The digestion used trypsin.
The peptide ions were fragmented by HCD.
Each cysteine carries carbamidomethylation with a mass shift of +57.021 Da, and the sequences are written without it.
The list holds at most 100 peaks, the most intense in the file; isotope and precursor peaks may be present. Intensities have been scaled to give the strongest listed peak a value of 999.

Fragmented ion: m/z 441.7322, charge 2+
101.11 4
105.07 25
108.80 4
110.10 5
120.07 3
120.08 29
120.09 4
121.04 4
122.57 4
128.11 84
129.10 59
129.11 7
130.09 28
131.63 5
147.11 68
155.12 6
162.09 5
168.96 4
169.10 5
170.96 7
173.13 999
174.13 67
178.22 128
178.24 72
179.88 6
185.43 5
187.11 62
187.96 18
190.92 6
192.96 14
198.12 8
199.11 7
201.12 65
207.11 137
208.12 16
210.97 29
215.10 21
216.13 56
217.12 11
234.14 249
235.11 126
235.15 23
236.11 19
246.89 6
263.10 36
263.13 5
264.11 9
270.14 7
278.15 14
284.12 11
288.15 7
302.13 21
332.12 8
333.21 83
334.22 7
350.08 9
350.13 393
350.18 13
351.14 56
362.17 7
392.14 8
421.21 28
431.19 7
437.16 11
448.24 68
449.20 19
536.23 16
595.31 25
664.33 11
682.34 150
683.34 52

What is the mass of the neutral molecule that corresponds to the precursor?
881.450 Da, obtained as 2 × (m/z − 1.00728).

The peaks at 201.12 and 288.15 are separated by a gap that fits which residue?
The observed gap, 87.03, agrees with the residue mass of serine (S), 87.03.

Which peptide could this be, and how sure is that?
1) SISFDVSK - 0.99

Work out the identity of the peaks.
173.13: a2 | 350.13: int SFD | 234.14: y2 | 682.34: y6 | 207.11: int SF-CO | 235.11: int SF | 333.21: y3 | 147.11: y1 | 448.24: y4 | 174.13: a2 isotope | 201.12: b2 | 187.11: int VS | 129.10: y1-H2O | 216.13: y2-H2O | 351.14: int SFD isotope | 683.34: y6 isotope | 263.10: int FD | 120.08: imm F | 130.09: y1-NH3 | 595.31: y5 | 235.15: y2 isotope | 215.10: int DV | 302.13: int DVS | 236.11: int SF isotope | 449.20: int SFDV | 208.12: int SF-CO isotope | 284.12: int DVS-H2O | 664.33: y6-H2O | 217.12: y2-NH3 | 264.11: int FD isotope | 332.12: int SFD-H2O | 288.15: b3 | 270.14: b3-H2O | 362.17: int FDV | 334.22: y3 isotope | 169.10: int VS-H2O | 101.11: imm K